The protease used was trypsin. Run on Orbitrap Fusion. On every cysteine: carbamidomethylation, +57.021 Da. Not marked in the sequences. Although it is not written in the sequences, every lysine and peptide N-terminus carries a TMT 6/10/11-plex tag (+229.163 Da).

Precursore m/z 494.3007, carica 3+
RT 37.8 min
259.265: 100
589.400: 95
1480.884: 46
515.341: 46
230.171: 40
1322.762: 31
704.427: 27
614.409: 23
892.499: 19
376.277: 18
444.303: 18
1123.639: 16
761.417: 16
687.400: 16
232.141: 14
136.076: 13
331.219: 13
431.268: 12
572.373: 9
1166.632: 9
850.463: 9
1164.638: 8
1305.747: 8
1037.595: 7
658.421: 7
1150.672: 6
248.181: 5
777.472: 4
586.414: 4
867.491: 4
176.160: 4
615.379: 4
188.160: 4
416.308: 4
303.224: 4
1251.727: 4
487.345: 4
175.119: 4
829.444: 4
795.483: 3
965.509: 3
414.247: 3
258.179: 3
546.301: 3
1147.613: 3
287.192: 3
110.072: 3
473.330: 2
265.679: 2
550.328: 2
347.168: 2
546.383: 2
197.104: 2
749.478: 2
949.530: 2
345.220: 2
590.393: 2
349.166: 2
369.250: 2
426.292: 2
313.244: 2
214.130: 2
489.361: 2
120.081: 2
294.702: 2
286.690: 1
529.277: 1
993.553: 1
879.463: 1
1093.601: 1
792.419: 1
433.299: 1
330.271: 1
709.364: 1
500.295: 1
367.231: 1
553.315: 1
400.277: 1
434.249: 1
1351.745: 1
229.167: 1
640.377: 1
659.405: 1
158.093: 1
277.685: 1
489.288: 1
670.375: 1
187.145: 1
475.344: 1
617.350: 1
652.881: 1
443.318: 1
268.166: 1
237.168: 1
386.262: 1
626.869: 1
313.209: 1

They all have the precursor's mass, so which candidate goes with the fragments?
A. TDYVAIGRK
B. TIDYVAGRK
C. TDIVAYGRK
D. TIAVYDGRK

Select D (TIAVYDGRK). Tally of matched b and y ions: 7 for A, 9 for B, 7 for C and 14 for D.

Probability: 99%
Fragment annotation: 136.076 [imm. Y], 214.130 [int. GR], 230.171 [tag ion], 258.179 [y2-NH3++], 286.690 [y3-NH3++], 303.224 [a1], 331.219 [b1], 376.277 [y1], 416.308 [a2], 426.292 [b2-H2O], 434.249 [y5++], 444.303 [b2], 487.345 [a3], 515.341 [b3], 553.315 [b8++], 572.373 [y3-NH3], 586.414 [a4], 589.400 [y3], 614.409 [b4], 687.400 [y4-NH3], 704.427 [y4], 749.478 [a5], 777.472 [b5], 850.463 [y5-NH3], 867.491 [y5], 892.499 [b6], 1037.595 [y7], 1150.672 [y8], 1480.884 [parent]